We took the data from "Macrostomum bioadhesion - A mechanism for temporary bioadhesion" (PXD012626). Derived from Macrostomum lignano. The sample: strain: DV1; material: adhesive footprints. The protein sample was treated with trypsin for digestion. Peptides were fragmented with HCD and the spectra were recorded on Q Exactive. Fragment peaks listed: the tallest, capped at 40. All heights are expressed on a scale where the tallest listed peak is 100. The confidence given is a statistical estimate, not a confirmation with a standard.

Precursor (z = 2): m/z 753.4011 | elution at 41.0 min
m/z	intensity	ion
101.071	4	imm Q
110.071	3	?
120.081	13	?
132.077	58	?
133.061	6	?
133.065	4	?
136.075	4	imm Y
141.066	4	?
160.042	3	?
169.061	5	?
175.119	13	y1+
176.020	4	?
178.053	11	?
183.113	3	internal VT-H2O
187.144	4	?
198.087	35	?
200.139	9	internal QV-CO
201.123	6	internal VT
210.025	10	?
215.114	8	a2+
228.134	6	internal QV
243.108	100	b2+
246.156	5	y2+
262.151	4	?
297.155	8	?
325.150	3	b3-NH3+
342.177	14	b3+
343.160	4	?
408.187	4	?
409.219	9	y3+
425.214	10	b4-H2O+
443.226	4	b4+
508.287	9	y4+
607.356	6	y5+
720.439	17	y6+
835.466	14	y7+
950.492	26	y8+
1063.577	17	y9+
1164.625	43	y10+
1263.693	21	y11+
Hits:
1) [+57.0215]-GQVTIDDLVVYAR, probability 70%
Measured neutral mass: 1504.788 Da